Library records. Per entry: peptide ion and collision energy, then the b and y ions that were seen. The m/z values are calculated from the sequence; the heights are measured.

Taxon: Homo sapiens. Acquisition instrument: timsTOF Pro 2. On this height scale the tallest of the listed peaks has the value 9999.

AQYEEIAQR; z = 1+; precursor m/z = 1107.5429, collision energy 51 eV
487.299:9999 (y4),616.341:9521 (y5),933.431:6430 (b8),621.251:5952 (b5),908.447:3452 (y7),
734.336:2856 (b6),374.215:1310 (y3)

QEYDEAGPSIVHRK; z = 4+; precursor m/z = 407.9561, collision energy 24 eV
536.199:9999 (b4),418.759:8549 (y7++),482.788:7519 (y9++),539.341:7519 (y4),447.269:6069 (y8++),
270.174:5722 (y4++),440.273:5170 (y3),739.457:3930 (y6),370.232:3586 (y6++),652.425:3447 (y5),
665.241:2895 (b5),793.300:2759 (b7)

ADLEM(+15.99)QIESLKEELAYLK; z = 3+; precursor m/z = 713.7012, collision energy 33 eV
977.016:9999 (y16++),782.435:8681 (y13++),661.864:8349 (y11++),865.467:8241 (y7),497.284:8129 (y8++),
718.406:8129 (y12++),855.953:7582 (y14++),597.342:6923 (y10++),607.381:6811 (y5),494.297:6703 (y4),
920.474:6484 (y15++),993.562:6371 (y8),702.340:6044 (b12++),946.419:5712 (b8),817.376:5605 (b7),
1034.530:4614 (y17++),704.292:2746 (b6),1322.720:2307 (y11)

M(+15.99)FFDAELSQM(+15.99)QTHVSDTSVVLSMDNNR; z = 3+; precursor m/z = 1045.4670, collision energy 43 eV
757.286:9999 (b6),1089.499:7807 (y19++),1047.525:6664 (y9),1189.557:6664 (y21++),1420.645:6664 (y25++),
1347.111:6142 (y24++),1093.972:5966 (b19++),849.388:5703 (y7),887.923:5175 (y16++),403.205:5000 (y3),
948.457:4912 (y8),442.180:4648 (b3),628.244:4560 (b5),849.369:4560 (b14++),957.402:4123 (b8),
1000.922:4123 (b17++),1134.557:4123 (y10),1235.605:3859 (y11),649.272:3508 (y5),1133.015:3508 (y20++),
1243.564:3508 (b22++),736.304:3420 (y6),1200.048:2983 (b21++),892.885:2719 (b15++),799.834:2368 (b13++),
870.370:2280 (b7),1085.461:1842 (b9)

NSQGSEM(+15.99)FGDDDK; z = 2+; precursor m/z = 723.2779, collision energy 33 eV
1116.415:9999 (y10),696.284:7665 (y6),549.215:5742 (y5),492.194:3630 (y4),897.341:3296 (b8),
843.319:3186 (y7),750.272:2815 (b7),1059.394:2519 (y9),387.162:2481 (b4),1244.474:2407 (y11),
330.141:2221 (b3),377.167:2185 (y3),1299.443:1963 (b12),954.362:1926 (b9),1069.389:1593 (b10),
474.194:1518 (b5),603.237:1074 (b6),972.362:889 (y8),262.140:482 (y2)